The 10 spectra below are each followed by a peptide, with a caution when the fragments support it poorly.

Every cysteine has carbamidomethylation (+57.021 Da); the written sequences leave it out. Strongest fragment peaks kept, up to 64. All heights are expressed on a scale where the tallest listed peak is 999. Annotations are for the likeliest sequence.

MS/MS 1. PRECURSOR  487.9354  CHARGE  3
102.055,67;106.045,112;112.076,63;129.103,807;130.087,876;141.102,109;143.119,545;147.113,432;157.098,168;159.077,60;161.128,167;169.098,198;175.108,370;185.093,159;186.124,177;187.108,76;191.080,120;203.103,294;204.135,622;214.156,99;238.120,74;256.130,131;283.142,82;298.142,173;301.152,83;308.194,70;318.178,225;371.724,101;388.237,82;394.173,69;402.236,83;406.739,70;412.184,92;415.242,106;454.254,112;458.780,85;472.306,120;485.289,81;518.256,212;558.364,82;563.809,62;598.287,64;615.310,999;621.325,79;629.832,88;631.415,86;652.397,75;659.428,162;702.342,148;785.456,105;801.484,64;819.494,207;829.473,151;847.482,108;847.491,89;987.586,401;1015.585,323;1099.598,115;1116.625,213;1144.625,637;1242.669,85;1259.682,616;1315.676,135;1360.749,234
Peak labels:
- y1, 147.113
- y2, 204.135
- y7++, 402.236
- y8++, 458.780
- y9, 987.586
- y10, 1116.625
- b2, 159.077
- y1-H2O, 129.103
- y1-NH3, 130.087
- y2-H2O, 186.124
- y2-NH3, 187.108
- y3-H2O, 301.152
- y7-H2O, 785.456
- y9-H2O++, 485.289
- y10-NH3, 1099.598
- imm. E, 102.055
Peptide candidates:
- ASWEALRKSLDGK via the M+1 peak (confidence 0.99)
Formula: C64H105N19O20; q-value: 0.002; Protein's organism: Streptomyces rimosus; Order not shown by the fragments: A1-S2, R7-D11

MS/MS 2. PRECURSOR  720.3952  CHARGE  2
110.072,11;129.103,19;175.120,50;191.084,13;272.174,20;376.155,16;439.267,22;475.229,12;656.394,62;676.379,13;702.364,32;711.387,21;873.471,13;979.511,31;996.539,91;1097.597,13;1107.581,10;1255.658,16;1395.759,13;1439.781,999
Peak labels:
- y1, 175.120
- y2, 272.174
- y11, 996.539
- y12, 1097.597
- y14, 1255.658
- y11-NH3, 979.511
- precursor-H2O++, 711.387
- precursor, 1439.781
Peptide candidates:
- ALSATPGSGVGGGRPR (confidence 0.85)
- something unlisted (confidence 0.15)
Formula: C59H102N22O20; Precursor mass error: +8.2 ppm; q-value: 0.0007; Protein's organism: Streptomyces rimosus; Order not shown by the fragments: A1-L2, S3-A4, P6-R14

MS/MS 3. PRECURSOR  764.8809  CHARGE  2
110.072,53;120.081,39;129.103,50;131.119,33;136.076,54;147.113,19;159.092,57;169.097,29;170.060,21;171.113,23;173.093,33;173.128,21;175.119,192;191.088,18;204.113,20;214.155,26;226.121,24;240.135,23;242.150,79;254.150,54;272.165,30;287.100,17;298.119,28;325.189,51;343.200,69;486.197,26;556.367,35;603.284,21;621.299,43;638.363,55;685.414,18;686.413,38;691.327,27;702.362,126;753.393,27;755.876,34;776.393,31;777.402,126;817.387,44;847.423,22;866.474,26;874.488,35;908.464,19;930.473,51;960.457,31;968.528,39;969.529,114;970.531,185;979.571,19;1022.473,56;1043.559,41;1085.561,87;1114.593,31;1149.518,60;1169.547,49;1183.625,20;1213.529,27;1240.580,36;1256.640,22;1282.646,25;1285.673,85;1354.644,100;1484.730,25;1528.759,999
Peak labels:
- y1, 175.119
- y5, 621.299
- y6, 777.402
- b2, 173.093
- b4, 343.200
- b8, 908.464
- b12, 1354.644
- y5-H2O, 603.284
- y8-NH3, 1022.473
- y9-NH3, 1169.547
- y10-NH3, 1240.580
- b3-H2O, 254.150
- b4-H2O, 325.189
- precursor-H2O++, 755.876
- precursor, 1528.759
- imm. F, 120.081
- imm. Y, 136.076
Peptide candidates:
- ATVAFFDRPYADR (confidence 0.90)
Formula: C70H101N19O20; Precursor mass error: +0.1 ppm; Order not shown by the fragments: A1-T2, V3-A4, F5-D7, P9-D12

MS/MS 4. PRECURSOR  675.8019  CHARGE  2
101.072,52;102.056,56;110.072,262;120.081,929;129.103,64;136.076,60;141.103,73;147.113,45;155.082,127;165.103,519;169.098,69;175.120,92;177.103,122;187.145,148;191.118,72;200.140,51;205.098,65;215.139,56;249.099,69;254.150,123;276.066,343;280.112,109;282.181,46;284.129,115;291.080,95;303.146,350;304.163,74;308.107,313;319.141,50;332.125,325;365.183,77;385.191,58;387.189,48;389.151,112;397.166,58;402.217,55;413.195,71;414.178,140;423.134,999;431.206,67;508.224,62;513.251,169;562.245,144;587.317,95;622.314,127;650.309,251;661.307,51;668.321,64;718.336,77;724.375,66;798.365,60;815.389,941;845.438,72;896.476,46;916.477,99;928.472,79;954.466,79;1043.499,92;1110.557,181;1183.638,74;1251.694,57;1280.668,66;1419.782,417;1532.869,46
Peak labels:
- y2, 303.146
- y3, 431.206
- y4, 562.245
- y6, 718.336
- y7, 815.389
- y8, 928.472
- y9, 1043.499
- b2, 308.107
- b3, 423.134
- y3-H2O, 413.195
- y3-NH3, 414.178
- y7-NH3, 798.365
- y9-H2O++, 513.251
- a2, 280.112
- int PG, 155.082
- int PGV, 254.150
- int CD, 276.066
- int PGVM, 385.191
- int CDL, 389.151
- int MQH, 397.166
- int PGVMQH, 650.309
- imm. Q, 101.072
- imm. H, 110.072
- imm. F, 120.081
Peptide candidates:
- FCDLPGVMQHF (confidence 0.99)
Formula: C61H87N15O16S2; Precursor mass error: -0.3 ppm; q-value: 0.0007; Protein's organism: Streptomyces rimosus; Order not shown by the fragments: F1-C2, G6-V7, H10-F11

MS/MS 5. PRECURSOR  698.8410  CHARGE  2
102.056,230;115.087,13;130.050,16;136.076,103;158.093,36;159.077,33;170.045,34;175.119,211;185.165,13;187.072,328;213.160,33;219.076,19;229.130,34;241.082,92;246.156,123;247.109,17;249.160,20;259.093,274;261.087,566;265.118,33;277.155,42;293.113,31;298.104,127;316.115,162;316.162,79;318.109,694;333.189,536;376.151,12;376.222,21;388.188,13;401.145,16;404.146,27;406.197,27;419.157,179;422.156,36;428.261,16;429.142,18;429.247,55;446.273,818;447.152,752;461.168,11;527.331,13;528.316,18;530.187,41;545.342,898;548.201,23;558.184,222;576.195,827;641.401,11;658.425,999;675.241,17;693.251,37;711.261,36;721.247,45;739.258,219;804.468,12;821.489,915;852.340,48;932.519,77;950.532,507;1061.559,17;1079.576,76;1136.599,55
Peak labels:
- y1, 175.119
- y2, 246.156
- y3, 333.189
- y4, 446.273
- y5, 545.342
- y6, 658.425
- y7, 821.489
- y8, 950.532
- y9, 1079.576
- y10, 1136.599
- b2, 261.087
- b3, 318.109
- b4, 447.152
- b5, 576.195
- b6, 739.258
- b7, 852.340
- y1-NH3, 158.093
- y2-NH3, 229.130
- y3-NH3, 316.162
- y4-H2O, 428.261
- y4-NH3, 429.247
- y5-H2O, 527.331
- y5-NH3, 528.316
- y6-NH3, 641.401
- y7-NH3, 804.468
- y8-H2O, 932.519
- y9-H2O, 1061.559
- b4-H2O, 429.142
- b5-H2O, 558.184
- b6-H2O, 721.247
- a4, 419.157
- a5, 548.201
- a6, 711.261
- int SA, 159.077
- int LV-CO, 185.165
- int GE, 187.072
- int LV, 213.160
- int EE-H2O, 241.082
- int YL-CO, 249.160
- int EE, 259.093
- int EY-CO, 265.118
- int YL, 277.155
- int EY, 293.113
- int GEE-H2O, 298.104
- int GEE, 316.115
- int YLV, 376.222
- int EYL-H2O, 388.188
- int EEY-H2O, 404.146
- int EYL, 406.197
- int EEY, 422.156
- imm. E, 102.056
- imm. Y, 136.076
Peptide candidates:
- YN(-17.03)GEEYLVLSAR (confidence 0.70)
- something unlisted (confidence 0.30)

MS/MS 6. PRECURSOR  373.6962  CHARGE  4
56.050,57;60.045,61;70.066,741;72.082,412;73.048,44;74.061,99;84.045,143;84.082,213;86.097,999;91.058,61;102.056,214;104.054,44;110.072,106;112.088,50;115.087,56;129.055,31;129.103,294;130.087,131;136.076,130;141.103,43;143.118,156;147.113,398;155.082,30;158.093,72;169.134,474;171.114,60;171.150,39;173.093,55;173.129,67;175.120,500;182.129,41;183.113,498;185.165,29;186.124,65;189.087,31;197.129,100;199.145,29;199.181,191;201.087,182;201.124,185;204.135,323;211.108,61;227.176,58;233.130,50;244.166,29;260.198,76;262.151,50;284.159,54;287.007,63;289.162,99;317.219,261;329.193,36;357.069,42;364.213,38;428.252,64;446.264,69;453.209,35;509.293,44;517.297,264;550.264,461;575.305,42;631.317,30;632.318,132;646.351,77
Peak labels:
- y1, 147.113
- y1++, 74.061
- y2, 260.198
- y4, 446.264
- y5, 517.297
- y6, 632.318
- y12++, 646.351
- b2, 201.087
- y1-H2O, 129.103
- y1-NH3, 130.087
- y4-H2O, 428.252
- a2, 173.093
- imm. S, 60.045
- imm. P, 70.066
- imm. E-H2O, 84.045
- imm. K-NH3, 84.082
- imm. L/I, 86.097
- imm. E, 102.056
- imm. Y, 136.076
Peptide candidates:
- AEALKPSYDADALK (confidence 0.75)
- something unlisted (confidence 0.25)

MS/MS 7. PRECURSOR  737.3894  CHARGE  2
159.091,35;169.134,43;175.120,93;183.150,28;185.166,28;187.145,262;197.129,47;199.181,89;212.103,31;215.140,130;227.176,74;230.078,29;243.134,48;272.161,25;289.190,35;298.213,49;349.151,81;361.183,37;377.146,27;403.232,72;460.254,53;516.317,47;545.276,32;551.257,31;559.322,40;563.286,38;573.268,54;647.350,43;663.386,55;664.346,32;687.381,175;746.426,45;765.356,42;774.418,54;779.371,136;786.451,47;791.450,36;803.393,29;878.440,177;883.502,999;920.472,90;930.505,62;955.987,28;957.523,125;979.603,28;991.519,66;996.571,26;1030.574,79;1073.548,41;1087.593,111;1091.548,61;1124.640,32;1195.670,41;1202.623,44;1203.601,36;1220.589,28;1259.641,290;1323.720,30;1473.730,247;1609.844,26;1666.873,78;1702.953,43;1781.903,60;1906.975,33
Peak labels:
- y1, 175.120
- y3, 361.183
- y4, 460.254
- y5, 559.322
- y7, 687.381
- y8, 786.451
- y9, 883.502
- y10, 1030.574
- y11, 1087.593
- y12, 1202.623
- y13, 1259.641
- b2, 215.140
- b3, 272.161
- b2-H2O, 197.129
- b6-H2O, 573.268
- a2, 187.145
- int GN(+0.98)G, 230.078
- int GN(+0.98)GF, 377.146
Peptide candidates:
- TLGN(+0.98)GFPVGAVVGER (confidence 0.99)
Formula: C65H104N18O21; Precursor mass error: +1.3 ppm; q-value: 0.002; Protein's organism: Streptomyces rimosus; Order not shown by the fragments: T1-L2, G9-A10, G13-E14

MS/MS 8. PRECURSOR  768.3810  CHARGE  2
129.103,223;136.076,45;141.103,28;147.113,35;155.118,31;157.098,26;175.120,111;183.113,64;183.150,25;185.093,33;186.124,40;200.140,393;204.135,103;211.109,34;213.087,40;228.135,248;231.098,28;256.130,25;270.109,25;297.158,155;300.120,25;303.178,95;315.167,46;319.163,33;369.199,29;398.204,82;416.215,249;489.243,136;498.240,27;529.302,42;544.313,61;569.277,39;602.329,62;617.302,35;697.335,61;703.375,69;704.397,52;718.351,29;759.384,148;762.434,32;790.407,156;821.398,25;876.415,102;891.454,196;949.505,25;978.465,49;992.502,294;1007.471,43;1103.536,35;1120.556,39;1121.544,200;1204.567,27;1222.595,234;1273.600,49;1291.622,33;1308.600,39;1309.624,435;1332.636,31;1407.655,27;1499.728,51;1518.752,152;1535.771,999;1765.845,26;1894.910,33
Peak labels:
- y1, 147.113
- y2, 204.135
- y3, 319.163
- y4, 416.215
- y5, 529.302
- y12, 1308.600
- b9, 1007.471
- b10, 1120.556
- b12, 1332.636
- y1-H2O, 129.103
- y2-H2O, 186.124
- y4-H2O, 398.204
- b10-NH3, 1103.536
- precursor-H2O++, 759.384
- precursor, 1535.771
- imm. Y, 136.076
Peptide candidates:
- KVGETAEYELPN(+0.98)GK (confidence 0.90)
Formula: C67H106N16O25; Precursor mass error: -2.6 ppm; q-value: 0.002; Protein's organism: Streptomyces rimosus; Order not shown by the fragments: K1-V2, G3-E9

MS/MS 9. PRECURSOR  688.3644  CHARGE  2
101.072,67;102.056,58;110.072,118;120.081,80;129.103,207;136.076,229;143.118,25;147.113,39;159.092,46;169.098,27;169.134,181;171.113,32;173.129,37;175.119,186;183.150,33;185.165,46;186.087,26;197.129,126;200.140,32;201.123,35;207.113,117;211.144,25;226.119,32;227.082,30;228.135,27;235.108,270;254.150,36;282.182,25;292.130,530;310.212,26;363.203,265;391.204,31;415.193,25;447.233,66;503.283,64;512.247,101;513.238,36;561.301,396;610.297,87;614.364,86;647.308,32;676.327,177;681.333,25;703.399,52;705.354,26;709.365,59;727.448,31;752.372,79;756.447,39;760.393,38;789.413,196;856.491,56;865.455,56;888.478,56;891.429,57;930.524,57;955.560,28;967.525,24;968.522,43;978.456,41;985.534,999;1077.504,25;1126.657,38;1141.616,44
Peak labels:
- y1, 175.119
- y5, 561.301
- y6, 676.327
- y7, 789.413
- y8, 888.478
- y11, 1141.616
- b2, 235.108
- b3, 292.130
- b4, 391.204
- b10, 985.534
- b10-H2O, 967.525
- b10-NH3, 968.522
- a2, 207.113
- a4, 363.203
- int GL-CO, 143.118
- int VP-CO, 169.134
- int GL, 171.113
- int VP, 197.129
- int AGV, 228.135
- int GVP, 254.150
- int PVL, 310.212
- imm. Y, 136.076
Peptide candidates:
- YAGVPVLN(+0.98)GLTDR (confidence 0.99)
Formula: C61H98N16O20; Precursor mass error: -0.1 ppm; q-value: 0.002; Protein's organism: Streptomyces rimosus; Order not shown by the fragments: Y1-A2, G9-L10, T11-D12

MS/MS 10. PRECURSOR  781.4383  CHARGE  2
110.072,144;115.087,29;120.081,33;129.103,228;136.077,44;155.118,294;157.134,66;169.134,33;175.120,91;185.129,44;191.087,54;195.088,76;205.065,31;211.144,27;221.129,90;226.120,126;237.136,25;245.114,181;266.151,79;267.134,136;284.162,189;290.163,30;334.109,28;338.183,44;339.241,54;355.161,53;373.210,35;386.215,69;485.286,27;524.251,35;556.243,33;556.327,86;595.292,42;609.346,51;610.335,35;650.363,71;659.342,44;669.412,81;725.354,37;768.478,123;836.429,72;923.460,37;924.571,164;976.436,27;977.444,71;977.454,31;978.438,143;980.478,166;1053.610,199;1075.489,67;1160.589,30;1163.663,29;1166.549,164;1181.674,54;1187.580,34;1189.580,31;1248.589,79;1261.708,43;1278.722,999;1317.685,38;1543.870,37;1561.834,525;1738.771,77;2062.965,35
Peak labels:
- y1, 175.120
- y4, 386.215
- y5, 485.286
- y6, 556.327
- y7, 669.412
- y8, 768.478
- y10, 924.571
- y11, 1053.610
- y12, 1181.674
- y13, 1278.722
- b2, 284.162
- y12-H2O, 1163.663
- y13-NH3, 1261.708
- b2-H2O, 266.151
- b2-NH3, 267.134
- int PQE, 355.161
Peptide candidates:
- (+26.02)-EKPQEGVVLAVGPGR (confidence 0.90)
Precursor mass error: -0.2 ppm; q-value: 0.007; Protein's organism: Streptomyces rimosus; Order not shown by the fragments: E1-K2, G6-V7, G12-G14

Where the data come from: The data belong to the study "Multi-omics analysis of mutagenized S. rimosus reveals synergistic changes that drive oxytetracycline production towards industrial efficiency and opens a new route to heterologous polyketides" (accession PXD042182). The sample under study is from Streptomyces rimosus subsp. rimosus. Enzymatic digestion was performed using trypsin. The instrument in this experiment was Q Exactive HF. Charge deconvolution was applied to those fragments whose charge was readable.